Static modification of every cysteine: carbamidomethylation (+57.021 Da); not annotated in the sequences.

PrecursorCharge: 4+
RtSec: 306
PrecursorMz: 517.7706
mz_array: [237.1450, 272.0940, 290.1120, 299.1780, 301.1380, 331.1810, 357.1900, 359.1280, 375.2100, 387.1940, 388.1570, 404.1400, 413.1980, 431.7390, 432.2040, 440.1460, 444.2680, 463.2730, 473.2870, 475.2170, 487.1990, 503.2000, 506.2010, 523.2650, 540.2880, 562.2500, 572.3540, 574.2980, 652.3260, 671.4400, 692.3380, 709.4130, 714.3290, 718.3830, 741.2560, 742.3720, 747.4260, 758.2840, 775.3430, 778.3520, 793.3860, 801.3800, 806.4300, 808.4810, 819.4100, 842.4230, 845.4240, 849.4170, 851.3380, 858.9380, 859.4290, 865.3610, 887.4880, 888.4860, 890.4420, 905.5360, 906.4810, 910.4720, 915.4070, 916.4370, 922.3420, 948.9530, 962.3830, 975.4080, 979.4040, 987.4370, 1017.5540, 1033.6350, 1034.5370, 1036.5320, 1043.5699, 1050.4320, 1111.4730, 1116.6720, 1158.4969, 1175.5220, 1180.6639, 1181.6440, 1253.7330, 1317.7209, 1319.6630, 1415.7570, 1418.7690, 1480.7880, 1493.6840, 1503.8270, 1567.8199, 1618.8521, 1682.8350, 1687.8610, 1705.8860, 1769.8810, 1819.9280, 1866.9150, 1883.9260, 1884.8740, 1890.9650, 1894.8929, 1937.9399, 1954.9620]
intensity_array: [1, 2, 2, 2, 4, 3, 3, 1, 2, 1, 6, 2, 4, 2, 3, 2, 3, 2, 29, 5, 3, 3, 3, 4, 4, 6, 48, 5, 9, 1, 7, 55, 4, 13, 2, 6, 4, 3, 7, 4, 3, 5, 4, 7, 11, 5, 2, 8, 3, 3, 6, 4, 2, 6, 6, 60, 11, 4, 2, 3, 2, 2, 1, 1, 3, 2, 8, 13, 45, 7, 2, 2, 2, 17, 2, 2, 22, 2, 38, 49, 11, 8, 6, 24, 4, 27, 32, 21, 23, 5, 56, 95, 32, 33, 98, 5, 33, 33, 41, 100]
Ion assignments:
* 473.2870 = y4
* 237.1450 = y4^2+
* 572.3540 = y5 +V
* 709.4130 = y6 +H
* 808.4810 = y7 +V
* 905.5360 = y8 +P
* 1033.6350 = y9 +K
* 1180.6639 = y10 +M(ox)
* 1317.7209 = y11 +H
* 1480.7880 = y12 +Y
* 1567.8199 = y13 +S
* 1682.8350 = y14 +D
* 1769.8810 = y15 +S
* 1883.9260 = y16 +N
* 1954.9620 = y17 +A
* 652.3260 = y17^3+
* 357.1900 = y3-NH3
* 1116.6720 = y10-CH4SO
* 1253.7330 = y11-CH4SO
* 1503.8270 = y13-CH4SO
* 1618.8521 = y14-CH4SO
* 1705.8860 = y15-CH4SO
* 1819.9280 = y16-CH4SO
* 1890.9650 = y17-CH4SO
* 1937.9399 = y17-NH3
* 404.1400 = NSDS internal
* 413.1980 = HM(ox)K internal
Sequences that fit: {"IANSDSYHM(ox)KPVHVVQAR": "99%"}
Mods: oxidation on M9 | Elemental formula: C89H142N28O27S | Calculated monoisotopic mass: 2067.0320 Da | Error: +10.3 ppm | Bond coverage: 14 of 17 | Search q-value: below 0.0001

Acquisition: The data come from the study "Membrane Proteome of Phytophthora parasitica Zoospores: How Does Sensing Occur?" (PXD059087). Source species: Phytophthora nicotianae. Conditions of this sample: material: zoospore flagella membrane fraction; time: zoospore stage; medium: V8 liquid medium, then 2% water agar for 7 days, zoospores released in water; extract: membrane-enriched (Mem-PER), SDS-PAGE gel band in-gel tryptic digest. For digestion, trypsin was used. The spectra were recorded on timsTOF Pro.